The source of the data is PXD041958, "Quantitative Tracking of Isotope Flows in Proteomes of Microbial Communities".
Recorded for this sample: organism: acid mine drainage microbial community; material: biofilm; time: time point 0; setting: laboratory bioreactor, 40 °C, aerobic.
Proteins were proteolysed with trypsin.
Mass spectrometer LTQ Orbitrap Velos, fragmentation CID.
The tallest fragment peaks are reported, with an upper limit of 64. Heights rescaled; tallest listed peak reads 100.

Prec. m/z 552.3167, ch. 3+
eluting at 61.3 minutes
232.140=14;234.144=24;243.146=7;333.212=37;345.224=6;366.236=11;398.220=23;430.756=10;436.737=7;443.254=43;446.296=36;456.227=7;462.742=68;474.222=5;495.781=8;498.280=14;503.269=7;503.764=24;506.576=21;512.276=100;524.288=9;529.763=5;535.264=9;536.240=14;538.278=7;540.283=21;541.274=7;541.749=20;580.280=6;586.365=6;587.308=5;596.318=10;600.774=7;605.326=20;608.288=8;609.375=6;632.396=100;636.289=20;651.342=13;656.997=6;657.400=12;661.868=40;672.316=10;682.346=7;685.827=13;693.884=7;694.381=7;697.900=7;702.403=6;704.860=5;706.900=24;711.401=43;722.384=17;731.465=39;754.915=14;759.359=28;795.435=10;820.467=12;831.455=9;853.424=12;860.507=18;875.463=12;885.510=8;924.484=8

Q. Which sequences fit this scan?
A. NKPVIGGEEVSVIVSK
Estimated probability: 0.99

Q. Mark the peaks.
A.
* 234.14 = y2
* 243.15 = b2
* 333.21 = y3
* 366.24 = y7^2+
* 398.22 = b8^2+
* 430.76 = y8^2+
* 446.30 = y4
* 462.74 = b9^2+
* 503.27 = b10-18^2+
* 503.76 = b10-17^2+
* 512.28 = b10^2+
* 596.32 = b12-18^2+
* 605.33 = b12^2+
* 609.38 = b6
* 632.40 = y6
* 661.87 = b13^2+
* 697.90 = y14-18^2+
* 702.40 = b14-18^2+
* 706.90 = y14^2+
* 711.40 = b14^2+
* 731.47 = y7
* 754.92 = b15^2+
* 795.44 = b8
* 860.51 = y8
* 924.48 = b9

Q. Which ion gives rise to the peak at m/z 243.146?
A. The ion at m/z 243.146 is b2, corresponding to the first 2 residues (NK), charge 1+.

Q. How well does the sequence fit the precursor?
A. Theoretical m/z = 552.3173, thus error = -1.1 ppm.